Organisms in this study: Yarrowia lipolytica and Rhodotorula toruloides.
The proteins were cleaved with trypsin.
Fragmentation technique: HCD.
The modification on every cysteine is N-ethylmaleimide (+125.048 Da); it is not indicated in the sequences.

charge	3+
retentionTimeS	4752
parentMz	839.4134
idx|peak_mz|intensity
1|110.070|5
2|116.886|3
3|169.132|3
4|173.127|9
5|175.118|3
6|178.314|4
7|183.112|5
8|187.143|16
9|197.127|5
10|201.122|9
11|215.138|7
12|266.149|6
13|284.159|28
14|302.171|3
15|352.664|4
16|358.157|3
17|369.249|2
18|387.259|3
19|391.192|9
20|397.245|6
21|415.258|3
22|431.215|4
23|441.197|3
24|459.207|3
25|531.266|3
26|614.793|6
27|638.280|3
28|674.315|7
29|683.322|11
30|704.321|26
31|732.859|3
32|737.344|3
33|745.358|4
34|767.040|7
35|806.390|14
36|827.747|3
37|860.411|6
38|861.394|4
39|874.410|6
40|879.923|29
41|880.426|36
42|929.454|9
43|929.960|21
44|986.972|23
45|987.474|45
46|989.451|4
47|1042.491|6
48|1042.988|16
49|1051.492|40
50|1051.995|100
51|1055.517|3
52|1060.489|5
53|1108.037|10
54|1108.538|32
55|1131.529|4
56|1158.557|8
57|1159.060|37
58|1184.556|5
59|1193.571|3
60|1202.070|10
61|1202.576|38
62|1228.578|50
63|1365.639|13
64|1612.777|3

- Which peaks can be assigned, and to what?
  175.118 is y1 | 391.192 is y3 | 704.321 is y6 | 352.664 is y6^2+ | 860.411 is y8 | 989.451 is y9 | 1060.489 is y10 | 1131.529 is y11 | 1228.578 is y12 | 614.793 is y12^2+ | 1365.639 is y13 | 683.322 is y13^2+ | 732.859 is y14^2+ | 806.390 is y15^2+ | 879.923 is y16^2+ | 929.454 is y17^2+ | 986.972 is y18^2+ | 1051.492 is y19^2+ | 1108.037 is y20^2+ | 1158.557 is y21^2+ | 1202.070 is y22^2+ | 201.122 is b2 | 302.171 is b3 | 415.258 is b4 | 674.315 is y13-H2O^2+ | 1042.988 is y19-NH3^2+ | 1193.571 is y22-NH3^2+ | 183.112 is b2-H2O | 284.159 is b3-H2O | 397.245 is b4-H2O | 173.127 is a2 | 387.259 is a4 | 169.132 is internal-VP-CO | 187.143 is internal-TI-CO | 197.127 is internal-VP | 215.138 is internal-TI | 358.157 is internal-IED | 431.215 is internal-STIE | 459.207 is internal-TIED | 110.070 is imm H | 880.426 is y16^2+ iso1 | 987.474 is y18^2+ iso1

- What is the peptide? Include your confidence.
  - ISTIEDVFFVHPAAEGVPTDSER (confidence 0.99)